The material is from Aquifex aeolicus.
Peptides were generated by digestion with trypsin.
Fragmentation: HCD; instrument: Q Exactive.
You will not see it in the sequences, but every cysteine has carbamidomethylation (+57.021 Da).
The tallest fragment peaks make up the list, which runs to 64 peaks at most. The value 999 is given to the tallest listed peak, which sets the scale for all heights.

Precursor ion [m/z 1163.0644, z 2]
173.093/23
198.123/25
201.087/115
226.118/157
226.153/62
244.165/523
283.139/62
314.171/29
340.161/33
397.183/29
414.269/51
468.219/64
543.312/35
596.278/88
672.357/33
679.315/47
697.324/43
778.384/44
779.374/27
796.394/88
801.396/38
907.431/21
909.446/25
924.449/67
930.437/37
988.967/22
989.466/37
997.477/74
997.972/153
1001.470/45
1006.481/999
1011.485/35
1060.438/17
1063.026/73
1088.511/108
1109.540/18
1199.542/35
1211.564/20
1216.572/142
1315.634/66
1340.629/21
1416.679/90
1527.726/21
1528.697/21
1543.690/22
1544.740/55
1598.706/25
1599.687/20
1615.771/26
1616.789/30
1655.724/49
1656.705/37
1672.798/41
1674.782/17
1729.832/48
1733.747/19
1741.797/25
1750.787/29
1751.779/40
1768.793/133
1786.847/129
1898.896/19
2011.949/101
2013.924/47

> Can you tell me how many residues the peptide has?
Its length is 23 residues.

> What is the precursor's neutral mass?
Take the m/z, subtract 1.00728, multiply what remains by 2, and you get 2324.114 Da.

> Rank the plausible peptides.
EAIPQGGGAQTVQSAEEEEGIPK (0.99)

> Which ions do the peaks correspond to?
| m/z | ion |
|---|---|
| 244.165 | y2 |
| 414.269 | y4 |
| 543.312 | y5 |
| 672.357 | y6 |
| 801.396 | y7 |
| 930.437 | y8 |
| 1001.470 | y9 |
| 1088.511 | y10 |
| 1216.572 | y11 |
| 1315.634 | y12 |
| 1416.679 | y13 |
| 1544.740 | y14 |
| 1615.771 | y15 |
| 1672.798 | y16 |
| 1729.832 | y17 |
| 1786.847 | y18 |
| 2011.949 | y20 |
| 1006.481 | y20 2+ |
| 1063.026 | y21 2+ |
| 201.087 | b2 |
| 314.171 | b3 |
| 909.446 | b10 |
| 1109.540 | b12 |
| 226.153 | y2-H2O |
| 1199.542 | y11-NH3 |
| 1527.726 | y14-NH3 |
| 997.477 | y20-H2O 2+ |
| 997.972 | y20-NH3 2+ |
| 173.093 | a2 |
| 198.123 | int. PQ-CO |
| 226.118 | int. PQ |
| 283.139 | int. PQG |
| 340.161 | int. PQGG |
| 397.183 | int. PQGGG |
| 468.219 | int. PQGGGA |

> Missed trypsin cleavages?
None present.